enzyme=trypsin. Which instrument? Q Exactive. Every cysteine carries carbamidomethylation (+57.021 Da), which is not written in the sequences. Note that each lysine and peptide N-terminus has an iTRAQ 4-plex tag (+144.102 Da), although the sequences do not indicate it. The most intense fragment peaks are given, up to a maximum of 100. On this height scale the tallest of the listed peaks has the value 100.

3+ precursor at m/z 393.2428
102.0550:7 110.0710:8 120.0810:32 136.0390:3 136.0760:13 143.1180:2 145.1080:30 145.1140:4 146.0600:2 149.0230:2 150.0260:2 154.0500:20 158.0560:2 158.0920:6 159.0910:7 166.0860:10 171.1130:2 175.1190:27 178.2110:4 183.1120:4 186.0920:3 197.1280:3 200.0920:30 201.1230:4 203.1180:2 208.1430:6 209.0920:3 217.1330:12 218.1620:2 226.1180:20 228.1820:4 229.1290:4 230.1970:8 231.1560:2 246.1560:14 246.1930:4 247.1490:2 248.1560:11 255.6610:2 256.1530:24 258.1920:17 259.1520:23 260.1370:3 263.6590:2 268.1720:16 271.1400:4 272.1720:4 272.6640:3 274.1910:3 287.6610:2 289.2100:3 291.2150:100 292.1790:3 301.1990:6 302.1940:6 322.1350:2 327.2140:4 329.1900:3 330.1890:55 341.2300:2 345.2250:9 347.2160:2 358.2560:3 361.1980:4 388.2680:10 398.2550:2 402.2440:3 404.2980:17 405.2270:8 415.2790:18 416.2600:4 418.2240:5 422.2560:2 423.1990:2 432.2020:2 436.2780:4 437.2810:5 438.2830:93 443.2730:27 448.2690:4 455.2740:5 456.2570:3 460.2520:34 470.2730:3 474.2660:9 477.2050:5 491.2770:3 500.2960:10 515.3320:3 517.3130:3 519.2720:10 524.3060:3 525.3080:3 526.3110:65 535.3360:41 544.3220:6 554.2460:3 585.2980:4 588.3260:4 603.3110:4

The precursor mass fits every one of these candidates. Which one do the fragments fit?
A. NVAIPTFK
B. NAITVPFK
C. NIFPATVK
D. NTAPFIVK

Answer: B, NAITVPFK. Tally of matched b and y ions: 3 for A, 8 for B, 2 for C and 2 for D.

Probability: 0.99
Fragment annotation:
| m/z | ion |
|---|---|
| 291.2150 | y1+ |
| 438.2830 | y2+ |
| 535.3360 | y3+ |
| 268.1720 | y3++ |
| 259.1520 | b1+ |
| 330.1890 | b2+ |
| 443.2730 | b3+ |
| 544.3220 | b4+ |
| 274.1910 | y1-NH3+ |
| 416.2600 | y6-NH3++ |
| 526.3110 | b4-H2O+ |
| 231.1560 | a1+ |
| 302.1940 | a2+ |
| 415.2790 | a3+ |
| 183.1120 | int. TV-H2O |
| 197.1280 | int. VP |
| 201.1230 | int. TV |
| 120.0810 | Imm-F |
| 145.1080 | whole tag |